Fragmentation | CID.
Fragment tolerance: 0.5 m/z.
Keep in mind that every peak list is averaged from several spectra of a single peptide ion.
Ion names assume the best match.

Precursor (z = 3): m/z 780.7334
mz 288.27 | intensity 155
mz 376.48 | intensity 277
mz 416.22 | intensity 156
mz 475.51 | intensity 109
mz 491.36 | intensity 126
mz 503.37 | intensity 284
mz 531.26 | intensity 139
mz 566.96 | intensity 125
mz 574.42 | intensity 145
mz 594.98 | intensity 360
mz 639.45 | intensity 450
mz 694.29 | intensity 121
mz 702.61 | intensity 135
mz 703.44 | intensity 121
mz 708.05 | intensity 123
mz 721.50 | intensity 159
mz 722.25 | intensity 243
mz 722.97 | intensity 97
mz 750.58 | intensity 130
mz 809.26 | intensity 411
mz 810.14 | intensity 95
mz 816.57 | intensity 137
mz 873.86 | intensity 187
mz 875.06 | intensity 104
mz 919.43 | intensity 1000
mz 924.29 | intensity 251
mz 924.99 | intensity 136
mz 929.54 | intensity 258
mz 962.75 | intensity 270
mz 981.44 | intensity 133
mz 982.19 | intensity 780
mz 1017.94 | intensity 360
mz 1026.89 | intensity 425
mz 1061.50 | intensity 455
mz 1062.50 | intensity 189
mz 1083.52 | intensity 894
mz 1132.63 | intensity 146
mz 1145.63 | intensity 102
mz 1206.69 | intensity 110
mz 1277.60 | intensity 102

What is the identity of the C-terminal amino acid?
Residue: arginine (R).

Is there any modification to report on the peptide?
Yes, list a TMT 6/10/11-plex tag on the N-terminus and carbamidomethylation on C10.

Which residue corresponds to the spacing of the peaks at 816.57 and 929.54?
Delta = 112.97; match: leucine or isoleucine (L/I) (residue mass 113.08).

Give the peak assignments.
288.27 y2 +LR, 416.22 y3 +Q, 503.37 y4 +S, 574.42 y5 +A, 816.57 b6, 929.54 b7 +L, 1145.63 b9 +DT, 919.43 b15++, 1026.89 b17++ +SQ, 1083.52 b18++ +L, 1017.94 b17-H2O++

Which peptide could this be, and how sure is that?
(+229.16)-APAFSILDTC(+57.02)FEGQASQLR
Estimated confidence: very strong, 99%
Lower-ranked matches: n/a